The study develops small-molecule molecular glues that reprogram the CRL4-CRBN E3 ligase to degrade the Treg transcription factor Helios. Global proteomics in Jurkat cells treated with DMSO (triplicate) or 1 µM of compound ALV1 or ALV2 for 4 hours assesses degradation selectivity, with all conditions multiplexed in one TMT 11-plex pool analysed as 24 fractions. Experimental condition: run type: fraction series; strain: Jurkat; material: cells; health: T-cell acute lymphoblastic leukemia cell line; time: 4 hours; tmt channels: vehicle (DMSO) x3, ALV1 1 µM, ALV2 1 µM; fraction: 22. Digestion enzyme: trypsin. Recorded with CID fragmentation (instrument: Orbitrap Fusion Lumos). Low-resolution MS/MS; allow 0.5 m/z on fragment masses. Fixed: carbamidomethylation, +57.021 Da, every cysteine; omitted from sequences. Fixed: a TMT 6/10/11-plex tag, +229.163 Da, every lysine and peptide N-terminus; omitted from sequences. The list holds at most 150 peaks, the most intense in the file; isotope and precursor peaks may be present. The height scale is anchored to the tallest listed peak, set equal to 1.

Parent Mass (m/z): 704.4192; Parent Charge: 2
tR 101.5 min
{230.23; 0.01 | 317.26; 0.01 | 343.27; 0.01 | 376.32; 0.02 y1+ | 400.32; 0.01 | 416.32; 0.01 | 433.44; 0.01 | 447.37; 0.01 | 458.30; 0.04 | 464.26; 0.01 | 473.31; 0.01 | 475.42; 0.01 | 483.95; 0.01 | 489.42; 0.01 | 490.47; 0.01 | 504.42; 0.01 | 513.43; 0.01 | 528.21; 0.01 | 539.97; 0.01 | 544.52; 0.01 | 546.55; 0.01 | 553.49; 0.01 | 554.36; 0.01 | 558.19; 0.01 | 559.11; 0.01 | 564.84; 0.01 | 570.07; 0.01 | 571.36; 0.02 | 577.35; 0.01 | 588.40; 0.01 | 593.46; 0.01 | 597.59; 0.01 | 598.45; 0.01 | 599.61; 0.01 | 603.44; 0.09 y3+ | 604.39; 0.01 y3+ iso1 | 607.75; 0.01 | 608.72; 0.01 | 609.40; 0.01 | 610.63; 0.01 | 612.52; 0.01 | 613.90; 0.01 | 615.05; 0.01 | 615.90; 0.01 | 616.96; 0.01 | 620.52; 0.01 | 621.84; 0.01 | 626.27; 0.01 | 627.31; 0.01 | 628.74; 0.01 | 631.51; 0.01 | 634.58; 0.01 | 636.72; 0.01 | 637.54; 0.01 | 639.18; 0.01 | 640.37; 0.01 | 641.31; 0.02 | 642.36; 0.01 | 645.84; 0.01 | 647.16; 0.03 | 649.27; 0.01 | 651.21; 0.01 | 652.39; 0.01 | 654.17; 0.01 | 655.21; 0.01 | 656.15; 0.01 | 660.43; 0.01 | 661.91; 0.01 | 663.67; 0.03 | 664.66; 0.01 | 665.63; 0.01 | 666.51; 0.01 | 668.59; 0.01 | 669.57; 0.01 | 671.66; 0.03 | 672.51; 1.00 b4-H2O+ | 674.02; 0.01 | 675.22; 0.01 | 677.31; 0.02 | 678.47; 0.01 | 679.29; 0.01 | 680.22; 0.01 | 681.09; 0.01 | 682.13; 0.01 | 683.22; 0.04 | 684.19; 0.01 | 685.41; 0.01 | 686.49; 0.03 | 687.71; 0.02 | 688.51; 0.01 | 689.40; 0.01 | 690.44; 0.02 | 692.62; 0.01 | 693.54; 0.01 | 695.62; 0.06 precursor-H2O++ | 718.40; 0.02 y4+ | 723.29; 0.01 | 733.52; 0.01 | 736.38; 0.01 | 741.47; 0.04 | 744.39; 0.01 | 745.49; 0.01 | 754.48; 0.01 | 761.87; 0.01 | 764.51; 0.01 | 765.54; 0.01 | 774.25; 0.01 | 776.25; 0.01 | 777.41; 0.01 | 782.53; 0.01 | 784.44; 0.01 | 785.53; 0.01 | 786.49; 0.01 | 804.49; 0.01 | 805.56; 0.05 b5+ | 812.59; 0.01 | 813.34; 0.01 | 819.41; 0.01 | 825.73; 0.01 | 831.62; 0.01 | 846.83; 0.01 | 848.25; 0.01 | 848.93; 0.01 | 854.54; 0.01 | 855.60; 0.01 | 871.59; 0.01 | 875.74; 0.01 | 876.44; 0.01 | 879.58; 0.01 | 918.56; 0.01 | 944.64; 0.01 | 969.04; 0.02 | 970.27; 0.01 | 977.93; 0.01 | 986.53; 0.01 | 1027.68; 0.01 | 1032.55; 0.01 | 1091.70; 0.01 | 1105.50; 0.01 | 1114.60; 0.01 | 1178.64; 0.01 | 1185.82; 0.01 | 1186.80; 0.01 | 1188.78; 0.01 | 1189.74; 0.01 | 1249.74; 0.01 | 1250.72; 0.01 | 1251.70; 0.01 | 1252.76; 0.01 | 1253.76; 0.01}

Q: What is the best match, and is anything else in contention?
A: SM(ox)LLDLNK - 99%